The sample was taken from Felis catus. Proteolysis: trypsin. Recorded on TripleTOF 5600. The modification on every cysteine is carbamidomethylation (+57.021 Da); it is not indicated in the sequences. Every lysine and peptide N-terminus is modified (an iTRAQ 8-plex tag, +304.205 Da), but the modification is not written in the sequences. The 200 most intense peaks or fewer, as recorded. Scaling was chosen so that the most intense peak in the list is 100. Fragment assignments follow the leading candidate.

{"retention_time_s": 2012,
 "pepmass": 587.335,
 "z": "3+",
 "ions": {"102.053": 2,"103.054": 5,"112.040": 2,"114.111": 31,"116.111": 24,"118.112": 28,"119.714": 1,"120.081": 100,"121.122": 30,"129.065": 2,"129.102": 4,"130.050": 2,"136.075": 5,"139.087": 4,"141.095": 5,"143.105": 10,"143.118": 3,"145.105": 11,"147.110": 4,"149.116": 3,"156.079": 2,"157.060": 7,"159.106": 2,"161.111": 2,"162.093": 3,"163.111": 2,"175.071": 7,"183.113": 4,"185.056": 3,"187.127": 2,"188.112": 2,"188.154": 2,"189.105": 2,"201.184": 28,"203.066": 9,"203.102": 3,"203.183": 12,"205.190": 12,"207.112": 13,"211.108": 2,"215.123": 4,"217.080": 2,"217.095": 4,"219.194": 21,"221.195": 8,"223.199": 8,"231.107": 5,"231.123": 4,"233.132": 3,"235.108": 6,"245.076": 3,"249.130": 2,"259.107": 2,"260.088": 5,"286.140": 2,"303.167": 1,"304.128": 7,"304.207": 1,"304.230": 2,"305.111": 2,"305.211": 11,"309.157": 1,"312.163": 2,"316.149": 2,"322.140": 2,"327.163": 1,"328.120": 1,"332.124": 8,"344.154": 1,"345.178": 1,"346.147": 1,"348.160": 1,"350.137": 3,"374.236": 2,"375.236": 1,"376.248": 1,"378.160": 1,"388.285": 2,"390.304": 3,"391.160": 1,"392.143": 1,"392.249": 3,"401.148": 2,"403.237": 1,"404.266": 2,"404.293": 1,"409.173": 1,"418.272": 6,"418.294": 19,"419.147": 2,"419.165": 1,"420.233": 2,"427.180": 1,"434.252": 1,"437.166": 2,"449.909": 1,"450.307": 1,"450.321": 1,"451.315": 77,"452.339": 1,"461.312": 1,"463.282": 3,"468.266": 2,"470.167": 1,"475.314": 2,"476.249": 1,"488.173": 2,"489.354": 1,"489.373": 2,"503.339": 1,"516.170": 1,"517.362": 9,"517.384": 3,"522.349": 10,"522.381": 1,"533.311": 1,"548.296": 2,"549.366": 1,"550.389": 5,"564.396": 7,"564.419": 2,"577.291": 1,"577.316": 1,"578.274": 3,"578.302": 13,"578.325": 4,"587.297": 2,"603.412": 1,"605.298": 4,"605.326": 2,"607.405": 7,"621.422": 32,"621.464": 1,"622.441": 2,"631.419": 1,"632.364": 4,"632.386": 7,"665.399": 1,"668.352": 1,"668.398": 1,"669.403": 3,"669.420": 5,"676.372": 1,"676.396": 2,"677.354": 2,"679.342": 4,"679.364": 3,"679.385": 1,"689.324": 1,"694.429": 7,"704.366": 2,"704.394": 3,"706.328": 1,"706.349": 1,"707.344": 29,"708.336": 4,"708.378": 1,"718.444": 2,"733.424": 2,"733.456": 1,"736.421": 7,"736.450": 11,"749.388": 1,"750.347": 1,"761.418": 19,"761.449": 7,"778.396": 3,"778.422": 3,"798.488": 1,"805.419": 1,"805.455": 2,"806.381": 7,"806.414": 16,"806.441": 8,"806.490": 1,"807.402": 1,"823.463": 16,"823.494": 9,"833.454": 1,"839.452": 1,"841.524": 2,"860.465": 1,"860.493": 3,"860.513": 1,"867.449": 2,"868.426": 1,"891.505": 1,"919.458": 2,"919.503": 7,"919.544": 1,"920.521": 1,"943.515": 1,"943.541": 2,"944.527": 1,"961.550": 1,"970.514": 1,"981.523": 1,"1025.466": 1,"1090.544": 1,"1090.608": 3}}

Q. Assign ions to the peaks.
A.
451.32 → y1
550.39 → y2
607.41 → y3
304.21 → y3++
694.43 → y4
392.25 → b1
463.28 → b2
578.30 → b3
707.34 → b4
806.41 → b5
919.50 → b6
823.49 → y5-H2O
676.37 → y10-NH3++
689.32 → b4-H2O
778.42 → a5
891.51 → a6
102.05 → Imm-E
305.21 → whole tag
114.11 → reporter ion
116.11 → reporter ion
118.11 → reporter ion
121.12 → reporter ion

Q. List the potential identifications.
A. SADEVLFSGVK
Posterior probability: 0.99

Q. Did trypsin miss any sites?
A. No, none.

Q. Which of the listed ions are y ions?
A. y1, y2, y3 and y4.